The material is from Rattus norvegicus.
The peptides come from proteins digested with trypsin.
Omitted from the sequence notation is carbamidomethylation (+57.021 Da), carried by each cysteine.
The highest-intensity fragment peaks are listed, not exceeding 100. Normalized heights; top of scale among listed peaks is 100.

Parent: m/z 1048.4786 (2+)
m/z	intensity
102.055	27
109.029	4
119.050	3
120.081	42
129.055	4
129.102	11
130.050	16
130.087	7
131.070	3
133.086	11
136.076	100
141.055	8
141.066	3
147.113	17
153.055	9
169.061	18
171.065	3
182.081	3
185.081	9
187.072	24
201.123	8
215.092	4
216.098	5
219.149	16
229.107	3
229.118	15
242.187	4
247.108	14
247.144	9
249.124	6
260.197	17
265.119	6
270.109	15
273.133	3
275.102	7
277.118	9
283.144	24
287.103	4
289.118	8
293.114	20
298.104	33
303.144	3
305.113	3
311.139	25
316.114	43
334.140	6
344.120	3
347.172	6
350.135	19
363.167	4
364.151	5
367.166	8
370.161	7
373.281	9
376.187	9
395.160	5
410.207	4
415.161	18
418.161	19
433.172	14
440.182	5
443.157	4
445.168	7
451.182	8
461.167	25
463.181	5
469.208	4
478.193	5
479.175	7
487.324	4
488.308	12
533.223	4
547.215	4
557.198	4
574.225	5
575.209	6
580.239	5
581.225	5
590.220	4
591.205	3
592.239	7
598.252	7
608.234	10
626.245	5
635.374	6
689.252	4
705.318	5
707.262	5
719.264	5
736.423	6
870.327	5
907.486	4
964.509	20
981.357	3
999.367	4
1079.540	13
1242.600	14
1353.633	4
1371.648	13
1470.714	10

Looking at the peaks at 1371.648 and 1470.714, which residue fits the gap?
For a gap of 99.066, the match is valine (V), with residue mass 99.068.

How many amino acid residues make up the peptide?
It contains 18 residues.

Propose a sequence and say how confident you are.
EGEYFVEYDGGNTFN(deam)ILK, probability 98%

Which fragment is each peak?
136.076 -> imm. Y, 316.114 -> b3, 120.081 -> imm. F, 298.104 -> b3-18, 102.055 -> a1, 311.139 -> YF internal, 461.167 -> b4-18, 283.144 -> YF-28 internal, 187.072 -> b2, 293.114 -> EY internal, 964.509 -> y9, 350.135 -> GEY internal, 169.061 -> b2-18, 260.197 -> y2, 147.113 -> y1, 219.149 -> FV-28 internal, 229.118 -> VE internal, 1242.600 -> y11, 1079.540 -> y10, 1371.648 -> y12, 488.308 -> y4, 129.102 -> y1-18, 608.234 -> b5-18, 1470.714 -> y13, 373.281 -> y3, 376.187 -> FVE internal, 247.144 -> FV internal, 451.182 -> a4, 201.123 -> VE-28 internal, 130.087 -> y1-17, 598.252 -> a5, 275.102 -> EY-18 internal, 479.175 -> b4, 249.124 -> TF internal, 265.119 -> EY-28 internal, 635.374 -> y5, 736.423 -> y6, 440.182 -> EYF internal, 478.193 -> NTFN(deam) internal, 216.098 -> NT internal, 364.151 -> TFN(deam) internal, 626.245 -> b5, 242.187 -> y2-18, 410.207 -> YFV internal, 363.167 -> NTF internal, 1353.633 -> y12-18, 907.486 -> y8, 344.120 -> DGGN internal

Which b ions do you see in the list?
b2, b3, b4 and b5.

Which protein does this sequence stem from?
Alpha-2u globulin (Q9JJI0), residues 96 to 113.